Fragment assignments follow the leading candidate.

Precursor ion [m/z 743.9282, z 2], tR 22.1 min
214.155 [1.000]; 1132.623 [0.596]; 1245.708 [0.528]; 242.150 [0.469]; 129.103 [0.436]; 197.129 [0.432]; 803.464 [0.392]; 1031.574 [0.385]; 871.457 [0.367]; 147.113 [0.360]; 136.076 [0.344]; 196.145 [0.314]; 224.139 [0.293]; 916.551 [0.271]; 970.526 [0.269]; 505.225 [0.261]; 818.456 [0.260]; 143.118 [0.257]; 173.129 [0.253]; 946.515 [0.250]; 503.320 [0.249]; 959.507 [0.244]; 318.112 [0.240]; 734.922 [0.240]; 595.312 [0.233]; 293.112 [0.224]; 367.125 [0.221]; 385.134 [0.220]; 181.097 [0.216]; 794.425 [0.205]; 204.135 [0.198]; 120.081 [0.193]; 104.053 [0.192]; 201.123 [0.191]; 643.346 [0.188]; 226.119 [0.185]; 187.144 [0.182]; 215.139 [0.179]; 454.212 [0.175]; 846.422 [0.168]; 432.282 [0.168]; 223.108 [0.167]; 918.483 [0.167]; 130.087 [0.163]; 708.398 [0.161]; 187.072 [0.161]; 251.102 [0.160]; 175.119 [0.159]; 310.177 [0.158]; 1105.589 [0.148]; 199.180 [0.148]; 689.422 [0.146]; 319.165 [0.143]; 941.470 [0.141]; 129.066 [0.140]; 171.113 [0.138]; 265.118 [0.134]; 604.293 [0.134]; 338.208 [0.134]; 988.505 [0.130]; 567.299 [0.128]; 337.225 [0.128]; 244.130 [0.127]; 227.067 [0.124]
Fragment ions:
147.113	y1 +K
432.282	y4 +ATI
503.320	y5 +A
689.422	y7 +SV
803.464	y8 +N
916.551	y9 +I
1031.574	y10 +D
1132.623	y11 +T
1245.708	y12 +I
242.150	b2 +QI
129.103	y1-H2O
130.087	y1-NH3
224.139	b2-H2O
337.225	b3-H2O
338.208	b3-NH3
214.155	a2
734.922	precursor-H2O^2
226.119	internal-AAT-H2O
244.130	internal-AAT
Sequences that fit:
* QIITDINSVAATIK: high
PTMs: none | Calculated mass: 1485.8403 Da | Mass error: +1.1 ppm | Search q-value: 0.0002 | From protein: Methyl-accepting chemotaxis protein (VC_0098, Q9KVP3) | Residues: 346-359 | Protein's organism: Vibrio cholerae | Order not fixed by the main ion series: Q1-I2, S8-V9, A11-I13

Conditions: Sample: Vibrio cholerae O1 biovar El Tor str. N16961. The sample: strain: N16961; material: membrane fraction; fraction: gel band 10. For digestion, trypsin was used. Note that the instrument was Orbitrap Fusion Lumos.